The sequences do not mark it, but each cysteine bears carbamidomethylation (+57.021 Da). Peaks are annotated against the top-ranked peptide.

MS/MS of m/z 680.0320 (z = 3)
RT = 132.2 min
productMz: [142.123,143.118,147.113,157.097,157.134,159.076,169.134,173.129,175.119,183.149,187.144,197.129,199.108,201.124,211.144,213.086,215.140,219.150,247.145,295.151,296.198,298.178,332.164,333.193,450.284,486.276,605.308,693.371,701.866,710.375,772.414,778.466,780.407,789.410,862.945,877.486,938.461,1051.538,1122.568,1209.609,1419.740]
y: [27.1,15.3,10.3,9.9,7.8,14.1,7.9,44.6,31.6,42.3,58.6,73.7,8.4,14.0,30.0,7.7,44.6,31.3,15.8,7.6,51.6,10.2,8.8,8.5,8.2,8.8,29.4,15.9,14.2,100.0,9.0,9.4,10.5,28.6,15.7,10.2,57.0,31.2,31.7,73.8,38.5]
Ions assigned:
m/z 175.119: y1
m/z 450.284: y3
m/z 693.371: y5
m/z 938.461: y7
m/z 1051.538: y8
m/z 1122.568: y9
m/z 1209.609: y10
m/z 605.308: y10(2+)
m/z 1419.740: y12
m/z 710.375: y12(2+)
m/z 789.410: y14(2+)
m/z 862.945: y15(2+)
m/z 215.140: b2
m/z 701.866: y12-NH3(2+)
m/z 780.407: y14-H2O(2+)
m/z 197.129: b2-H2O
m/z 296.198: b3-H2O
m/z 187.144: a2
m/z 159.076: internal GT
m/z 173.129: internal TV-CO
m/z 183.149: internal PL-CO
m/z 199.108: internal TP
m/z 201.124: internal TV
m/z 211.144: internal PL
m/z 219.150: internal VF-CO
m/z 247.145: internal VF
m/z 298.178: internal PLS
Interpretation: LTVFGTPLSALNMNEFKR
Estimated probability: 0.99
Modified residues: none
Monoisotopic mass: 2037.0717 Da
Bond coverage: 11 of 17
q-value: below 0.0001
Neutral mass: 2037.074 Da
Order not shown by the fragments: L1-T2, G5-T6, P7-L8, N12-M13, N14-E15, F16-K17

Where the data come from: The sample originates from Caenorhabditis elegans. Sample details: material: whole animals, neuronal proteins labelled by TurboID; genotype: pan-neuronal pkc-1(A160E) gain of function; pan-neuronal TurboID; time: young adult; extract: streptavidin-enriched proteins, total peptides. Proteolytic enzyme: trypsin. The spectra come from Q Exactive HF, and fragmentation was by HCD.